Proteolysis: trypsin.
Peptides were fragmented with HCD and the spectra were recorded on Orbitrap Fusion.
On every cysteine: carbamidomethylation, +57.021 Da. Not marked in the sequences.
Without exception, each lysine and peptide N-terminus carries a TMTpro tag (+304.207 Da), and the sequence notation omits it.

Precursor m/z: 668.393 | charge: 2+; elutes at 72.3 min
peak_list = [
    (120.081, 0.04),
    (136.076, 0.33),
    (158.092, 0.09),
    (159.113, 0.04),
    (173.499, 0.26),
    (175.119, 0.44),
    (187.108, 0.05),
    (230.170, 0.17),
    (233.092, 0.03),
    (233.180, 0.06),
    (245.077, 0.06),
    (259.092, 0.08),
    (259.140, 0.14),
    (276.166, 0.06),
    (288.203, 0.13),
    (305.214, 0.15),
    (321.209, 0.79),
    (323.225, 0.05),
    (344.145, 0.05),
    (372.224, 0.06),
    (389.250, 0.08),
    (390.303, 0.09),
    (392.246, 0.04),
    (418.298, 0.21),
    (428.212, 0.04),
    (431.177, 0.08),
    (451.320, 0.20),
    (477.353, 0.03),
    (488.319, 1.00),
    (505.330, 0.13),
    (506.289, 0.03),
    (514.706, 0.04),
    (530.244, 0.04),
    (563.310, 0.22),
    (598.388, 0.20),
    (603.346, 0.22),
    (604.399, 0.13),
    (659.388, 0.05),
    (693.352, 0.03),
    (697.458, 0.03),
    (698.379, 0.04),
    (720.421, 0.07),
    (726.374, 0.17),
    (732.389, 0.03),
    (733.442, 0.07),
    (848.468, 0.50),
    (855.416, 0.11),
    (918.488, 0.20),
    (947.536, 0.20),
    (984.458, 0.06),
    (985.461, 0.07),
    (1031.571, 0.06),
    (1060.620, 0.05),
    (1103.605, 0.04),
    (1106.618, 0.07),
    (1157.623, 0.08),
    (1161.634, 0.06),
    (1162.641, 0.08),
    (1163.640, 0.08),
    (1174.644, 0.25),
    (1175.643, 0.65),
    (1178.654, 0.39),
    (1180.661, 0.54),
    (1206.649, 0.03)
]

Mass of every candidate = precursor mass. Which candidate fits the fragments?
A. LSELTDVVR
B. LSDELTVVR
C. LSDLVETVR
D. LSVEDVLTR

Candidate D. Counting the matched b and y ions gives 4 for A, 4 for B, 6 for C and 14 for D.

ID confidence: secure, 99%
Peak assignments:
158.092,y1-NH3
175.119,y1
259.140,y2-NH3
276.166,y2
305.214,cleaved tag
344.145,int(VED)
372.224,y3-NH3
389.250,y3
390.303,a1
418.298,b1
431.177,int(SVED)
488.319,y4
505.330,b2
603.346,y5
604.399,b3
659.388,p-H2O++
732.389,y6
733.442,b4
848.468,b5
918.488,y8
947.536,b6
1060.620,b7
Probable co-eluting peptide: SNGYEEAYSVFK, 3+, precursor 668.02. Ions: y1 451.320, b2 506.289, b3 563.310, y2 598.388, y3 697.458, b4 726.374, b5 855.416, b6 984.458